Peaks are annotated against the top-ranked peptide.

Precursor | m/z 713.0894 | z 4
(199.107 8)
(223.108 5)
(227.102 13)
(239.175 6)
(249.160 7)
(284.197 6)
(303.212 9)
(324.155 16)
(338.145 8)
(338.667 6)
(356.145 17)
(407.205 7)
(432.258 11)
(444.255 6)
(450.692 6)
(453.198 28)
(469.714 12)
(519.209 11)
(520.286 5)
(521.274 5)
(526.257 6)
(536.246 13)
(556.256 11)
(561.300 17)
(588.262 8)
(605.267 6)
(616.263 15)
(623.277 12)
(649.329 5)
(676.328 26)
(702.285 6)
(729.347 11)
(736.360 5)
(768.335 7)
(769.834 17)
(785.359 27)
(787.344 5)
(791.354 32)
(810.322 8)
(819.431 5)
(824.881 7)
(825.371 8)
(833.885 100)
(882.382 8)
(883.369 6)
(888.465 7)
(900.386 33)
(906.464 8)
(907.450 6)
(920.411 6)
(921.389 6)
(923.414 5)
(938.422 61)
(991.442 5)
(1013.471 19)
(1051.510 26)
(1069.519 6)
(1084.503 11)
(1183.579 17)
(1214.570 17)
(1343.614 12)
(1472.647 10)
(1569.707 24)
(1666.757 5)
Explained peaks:
303.212,y2 +RK
432.258,y3 +E
561.300,y4 +E
676.328,y5 +D
338.667,y5^2
791.354,y6 +D
938.422,y7 +F
469.714,y7^2
1051.510,y8 +I
526.257,y8^2
1214.570,y9 +Y
1343.614,y10 +E
1472.647,y11 +E
1569.707,y12 +P
785.359,y12^2
1666.757,y13 +P
833.885,y13^2
556.256,y13^3
284.197,b3 +VAL
819.431,b8
906.464,b9 +S
1069.519,b10 +Y
1183.579,b11 +N
920.411,y7-H2O
921.389,y7-NH3
824.881,y13-H2O^2
825.371,y13-NH3^2
882.382,y14-NH3^2
888.465,b9-H2O
199.107,internal PT
227.102,internal PE
324.155,internal PPE
338.145,internal HAE
356.145,internal PEE
407.205,internal PTHA
453.198,internal PPEE
519.209,internal PEEY
536.246,internal PTHAE
616.263,internal PPEEY
623.277,internal PTHAES
729.347,internal PPEEYI
Rank 1: VALPTHAESYNPPEEYIFDDEERK (very strong)
PTMs: none; Precursor error: +3.3 ppm; Cleavages seen: 16 of 23; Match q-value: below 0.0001

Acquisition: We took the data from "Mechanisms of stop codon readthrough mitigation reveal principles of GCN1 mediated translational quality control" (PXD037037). Species listed for the study: Caenorhabditis elegans and Homo sapiens. The study examines how metazoan cells clear proteins made by stop codon readthrough into the 3′UTR, involving the BAG6 chaperone complex and the ribosome collision sensor GCN1. Proteomics covers affinity pull-downs (GFP-Trap interactome and mRNA pull-down of a YFP reporter) from C. elegans and samples from human HEK293 cells. The digestion used trypsin. Tandem mass spectra were obtained on Q Exactive HF by means of HCD fragmentation.